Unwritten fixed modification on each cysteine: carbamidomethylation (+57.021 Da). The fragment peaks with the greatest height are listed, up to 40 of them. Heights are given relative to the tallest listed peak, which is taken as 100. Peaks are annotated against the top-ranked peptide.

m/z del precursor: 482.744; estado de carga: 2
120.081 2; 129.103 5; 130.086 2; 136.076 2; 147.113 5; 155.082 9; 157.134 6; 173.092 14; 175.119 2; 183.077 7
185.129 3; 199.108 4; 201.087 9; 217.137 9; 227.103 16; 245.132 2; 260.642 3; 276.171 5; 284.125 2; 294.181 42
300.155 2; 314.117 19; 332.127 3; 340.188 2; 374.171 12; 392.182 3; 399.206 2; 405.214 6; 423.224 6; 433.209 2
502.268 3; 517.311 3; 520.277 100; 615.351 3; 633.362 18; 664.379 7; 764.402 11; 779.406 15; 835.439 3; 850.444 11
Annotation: immonium F (120.081), y1-H2O (129.103), y1-NH3 (130.086), y1 (147.113), a2 (173.092), b2-H2O (183.077), int(PE-CO) (199.108), b2 (201.087), int(ML-CO) (217.137), int(PE) (227.103), int(ML) (245.132), y4(2+) (260.642), y2-H2O (276.171), y2 (294.181), b3-H2O (314.117), b3 (332.127), int(LPE) (340.188), int(PEF) (374.171), y3-H2O (405.214), y3 (423.224), y4-H2O (502.268), y4 (520.277), y5-H2O (615.351), y5 (633.362), y6 (764.402), y7 (835.439)
Sequence: EAMLPEFK
Assignment confidence: 0.99
Modified residues: none | Chemical formula: C44H69N9O13S | Explained intensity: 82% | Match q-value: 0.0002 | Residues whose order the peaks leave open: none

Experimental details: The sample derives from Moorella thermoacetica ATCC 39073. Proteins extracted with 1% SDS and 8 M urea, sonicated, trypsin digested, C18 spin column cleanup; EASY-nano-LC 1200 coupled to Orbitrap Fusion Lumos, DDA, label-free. Recorded for this sample: strain: ATCC 39073. The proteins were cleaved with trypsin. Acquisition details: instrument Orbitrap Fusion Lumos, fragmentation HCD.